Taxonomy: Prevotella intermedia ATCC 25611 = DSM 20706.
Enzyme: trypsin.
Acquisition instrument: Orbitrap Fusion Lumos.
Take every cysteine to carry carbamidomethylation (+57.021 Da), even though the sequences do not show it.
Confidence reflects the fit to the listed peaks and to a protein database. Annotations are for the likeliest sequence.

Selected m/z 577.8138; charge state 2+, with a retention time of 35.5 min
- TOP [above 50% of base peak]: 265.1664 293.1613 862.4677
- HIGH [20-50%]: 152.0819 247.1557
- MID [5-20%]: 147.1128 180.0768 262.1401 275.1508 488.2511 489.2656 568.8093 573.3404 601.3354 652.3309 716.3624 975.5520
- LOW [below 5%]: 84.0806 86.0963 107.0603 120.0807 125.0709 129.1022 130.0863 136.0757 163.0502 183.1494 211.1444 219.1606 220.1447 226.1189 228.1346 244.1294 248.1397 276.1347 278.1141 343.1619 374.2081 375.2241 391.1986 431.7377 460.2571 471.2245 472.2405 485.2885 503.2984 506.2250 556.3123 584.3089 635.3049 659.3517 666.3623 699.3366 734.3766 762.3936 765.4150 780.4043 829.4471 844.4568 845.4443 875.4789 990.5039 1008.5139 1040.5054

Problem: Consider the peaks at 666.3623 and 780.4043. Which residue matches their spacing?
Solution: Subtraction gives 114.0420, which matches the residue mass of asparagine (N) (114.0429).

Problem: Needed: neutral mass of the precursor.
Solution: A neutral mass of 1153.613 Da follows from (m/z − 1.00728) × 2.

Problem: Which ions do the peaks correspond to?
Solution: 147.1128 is y1; 262.1401 is y2; 375.2241 is y3; 489.2656 is y4; 652.3309 is y5; 765.4150 is y6; 862.4677 is y7; 431.7377 is y7²⁺; 975.5520 is y8; 180.0768 is b1; 293.1613 is b2; 503.2984 is b4; 666.3623 is b5; 780.4043 is b6; 1008.5139 is b8; 129.1022 is y1-H2O; 130.0863 is y1-NH3; 244.1294 is y2-H2O; 472.2405 is y4-NH3; 635.3049 is y5-NH3; 374.2081 is y6-H2O²⁺; 844.4568 is y7-H2O; 845.4443 is y7-NH3; 275.1508 is b2-H2O; 485.2885 is b4-H2O; 762.3936 is b6-H2O; 875.4789 is b7-H2O; 990.5039 is b8-H2O; 152.0819 is a1; 265.1664 is a2; 568.8093 is prec-H2O²⁺; 183.1494 is internal LP-CO; 211.1444 is internal LP; 228.1346 is internal NL; 278.1141 is internal YN; 343.1619 is internal NLD; 391.1986 is internal IYN; 488.2511 is internal PIYN; 506.2250 is internal YNLD; 601.3354 is internal PIYNL; 716.3624 is internal PIYNLD; 84.0806 is immonium K-NH3; 86.0963 is immonium L/I; 136.0757 is immonium Y

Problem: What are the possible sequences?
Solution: [+42.0106]-HLPIYNLDK
Reliability: 0.85
Alternative assignments: other - 0.15